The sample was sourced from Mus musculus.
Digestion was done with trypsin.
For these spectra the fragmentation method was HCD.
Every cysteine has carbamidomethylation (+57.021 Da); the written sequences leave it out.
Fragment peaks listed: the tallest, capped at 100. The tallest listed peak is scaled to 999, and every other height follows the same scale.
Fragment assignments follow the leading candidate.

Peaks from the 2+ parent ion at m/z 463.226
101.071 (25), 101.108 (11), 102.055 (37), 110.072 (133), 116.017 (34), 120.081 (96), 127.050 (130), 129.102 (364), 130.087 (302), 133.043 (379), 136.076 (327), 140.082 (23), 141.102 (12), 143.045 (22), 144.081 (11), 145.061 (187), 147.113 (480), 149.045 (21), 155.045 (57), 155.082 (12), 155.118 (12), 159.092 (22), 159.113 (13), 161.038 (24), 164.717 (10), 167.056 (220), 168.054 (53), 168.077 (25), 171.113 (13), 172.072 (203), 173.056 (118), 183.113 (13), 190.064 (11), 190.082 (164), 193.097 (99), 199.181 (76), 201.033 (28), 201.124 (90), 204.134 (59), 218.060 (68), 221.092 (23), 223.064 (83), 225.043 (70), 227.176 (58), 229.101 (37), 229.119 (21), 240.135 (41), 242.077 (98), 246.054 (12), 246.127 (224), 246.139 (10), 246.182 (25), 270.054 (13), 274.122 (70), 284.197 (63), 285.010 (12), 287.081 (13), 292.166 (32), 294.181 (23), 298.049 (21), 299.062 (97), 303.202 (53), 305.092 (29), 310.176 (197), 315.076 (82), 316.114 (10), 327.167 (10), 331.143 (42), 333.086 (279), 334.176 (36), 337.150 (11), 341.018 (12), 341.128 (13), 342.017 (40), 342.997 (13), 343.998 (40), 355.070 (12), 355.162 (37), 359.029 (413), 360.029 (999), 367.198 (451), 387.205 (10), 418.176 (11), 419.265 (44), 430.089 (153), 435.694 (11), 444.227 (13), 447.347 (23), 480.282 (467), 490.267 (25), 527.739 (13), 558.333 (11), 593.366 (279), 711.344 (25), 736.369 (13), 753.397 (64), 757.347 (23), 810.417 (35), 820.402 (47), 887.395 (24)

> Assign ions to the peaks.
101.108: imm(K) | 129.102: y1-H2O | 130.087: y1-NH3 | 133.043: imm(C(cam)) | 136.076: imm(Y) | 145.061: a2 | 147.113: y1 | 155.045: b2-H2O | 173.056: b2 | 284.197: internal ILG | 292.166: y2-H2O | 305.092: a3 | 310.176: y2 | 315.076: b3-H2O | 331.143: internal GCI | 333.086: b3 | 334.176: internal LGY | 367.198: y3 | 387.205: internal CIL | 444.227: internal GCIL | 480.282: y4 | 593.366: y5 | 736.369: y6-NH3 | 753.397: y6 | 810.417: y7

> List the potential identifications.
DGCILGYK (near certain, 99%)

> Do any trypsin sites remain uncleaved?
Missed sites: 0.

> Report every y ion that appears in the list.
y1, y2, y3, y4, y5, y6 and y7.